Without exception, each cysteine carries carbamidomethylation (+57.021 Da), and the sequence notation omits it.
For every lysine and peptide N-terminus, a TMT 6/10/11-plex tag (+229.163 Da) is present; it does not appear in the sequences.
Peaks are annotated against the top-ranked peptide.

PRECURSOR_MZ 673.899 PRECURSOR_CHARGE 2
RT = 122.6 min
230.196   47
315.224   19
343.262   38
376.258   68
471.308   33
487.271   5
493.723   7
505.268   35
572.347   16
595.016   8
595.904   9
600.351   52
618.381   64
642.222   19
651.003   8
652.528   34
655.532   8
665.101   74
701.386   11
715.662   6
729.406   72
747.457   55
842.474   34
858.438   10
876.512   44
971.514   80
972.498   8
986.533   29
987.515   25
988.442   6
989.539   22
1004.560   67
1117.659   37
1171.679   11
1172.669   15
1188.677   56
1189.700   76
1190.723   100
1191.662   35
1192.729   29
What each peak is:
mz,ion
618.381,y3
747.457,y4
876.512,y5
1004.560,y6
343.262,b1
471.308,b2
600.351,b3
729.406,b4
842.474,b5
971.514,b6
986.533,y6-H2O
987.515,y6-NH3
572.347,a3
Assignment: LQEELEK
Reliability: secure, 99%
Not ruled out: none in contention
Calculated monoisotopic mass: 1345.7859 Da | Backbone bonds with an ion: 6 of 6 | Observed mass: 1345.783 Da

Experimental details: Taxonomy: Rattus norvegicus. Sample conditions: strain: Han Wistar (RjHan:WI); time: 12 weeks on diet; diet: CDAA and CSAA animals mixed in one TMT plex. The proteins had been digested by trypsin. The instrument in this experiment was Orbitrap Fusion Lumos; ions were fragmented by CID.